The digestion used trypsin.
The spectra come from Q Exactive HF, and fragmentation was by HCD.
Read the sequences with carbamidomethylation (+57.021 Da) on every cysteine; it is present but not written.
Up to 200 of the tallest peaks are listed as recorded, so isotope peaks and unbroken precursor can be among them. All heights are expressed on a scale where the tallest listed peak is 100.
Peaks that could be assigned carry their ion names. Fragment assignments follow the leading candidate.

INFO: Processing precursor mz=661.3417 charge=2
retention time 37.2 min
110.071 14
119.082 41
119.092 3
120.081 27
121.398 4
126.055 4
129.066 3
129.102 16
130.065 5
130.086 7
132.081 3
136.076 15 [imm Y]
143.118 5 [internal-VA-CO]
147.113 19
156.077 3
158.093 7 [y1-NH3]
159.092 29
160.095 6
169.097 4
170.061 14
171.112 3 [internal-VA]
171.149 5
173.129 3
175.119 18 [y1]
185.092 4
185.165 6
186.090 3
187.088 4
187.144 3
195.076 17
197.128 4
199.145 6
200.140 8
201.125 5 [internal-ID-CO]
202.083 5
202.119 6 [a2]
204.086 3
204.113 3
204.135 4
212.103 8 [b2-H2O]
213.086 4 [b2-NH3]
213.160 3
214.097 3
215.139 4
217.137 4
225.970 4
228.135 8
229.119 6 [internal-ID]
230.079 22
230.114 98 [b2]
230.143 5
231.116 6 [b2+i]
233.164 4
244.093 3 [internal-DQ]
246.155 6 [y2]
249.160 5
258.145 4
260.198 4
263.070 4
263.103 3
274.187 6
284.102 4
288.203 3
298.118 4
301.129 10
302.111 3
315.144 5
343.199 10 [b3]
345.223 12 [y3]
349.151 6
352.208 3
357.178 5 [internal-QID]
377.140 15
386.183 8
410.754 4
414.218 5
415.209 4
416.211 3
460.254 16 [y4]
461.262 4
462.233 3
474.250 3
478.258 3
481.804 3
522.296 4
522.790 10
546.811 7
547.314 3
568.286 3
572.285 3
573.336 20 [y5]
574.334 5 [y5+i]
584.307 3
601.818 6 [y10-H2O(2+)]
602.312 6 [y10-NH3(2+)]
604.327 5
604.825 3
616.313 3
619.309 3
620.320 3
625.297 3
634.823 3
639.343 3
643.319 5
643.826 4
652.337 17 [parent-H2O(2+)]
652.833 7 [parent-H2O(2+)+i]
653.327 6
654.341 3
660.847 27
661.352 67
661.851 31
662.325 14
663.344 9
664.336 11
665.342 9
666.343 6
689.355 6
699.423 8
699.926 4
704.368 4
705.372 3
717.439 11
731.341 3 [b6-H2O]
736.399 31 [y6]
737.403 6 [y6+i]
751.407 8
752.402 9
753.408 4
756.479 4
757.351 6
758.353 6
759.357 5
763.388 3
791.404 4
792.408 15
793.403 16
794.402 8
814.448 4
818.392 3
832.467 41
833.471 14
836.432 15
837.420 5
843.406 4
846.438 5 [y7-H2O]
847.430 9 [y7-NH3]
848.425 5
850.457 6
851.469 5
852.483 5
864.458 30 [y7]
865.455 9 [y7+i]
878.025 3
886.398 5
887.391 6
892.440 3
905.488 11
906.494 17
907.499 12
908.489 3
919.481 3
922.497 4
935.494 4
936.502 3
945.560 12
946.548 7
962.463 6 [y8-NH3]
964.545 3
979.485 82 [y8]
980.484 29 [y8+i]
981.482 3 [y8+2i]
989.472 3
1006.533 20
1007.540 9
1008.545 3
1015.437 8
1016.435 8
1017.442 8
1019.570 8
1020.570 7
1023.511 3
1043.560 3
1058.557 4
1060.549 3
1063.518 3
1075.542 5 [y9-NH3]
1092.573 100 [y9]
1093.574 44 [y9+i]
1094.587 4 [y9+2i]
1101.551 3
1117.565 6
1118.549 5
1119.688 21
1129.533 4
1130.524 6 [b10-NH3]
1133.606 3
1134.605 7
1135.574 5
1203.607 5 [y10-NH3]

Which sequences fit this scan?
TQIDQYIDVAR
Match confidence: 0.99

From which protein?
Reticulon (F2P81_002175, A0A6A4TDI0), residues 1021 to 1031 (other genes whose proteins hold it: 2).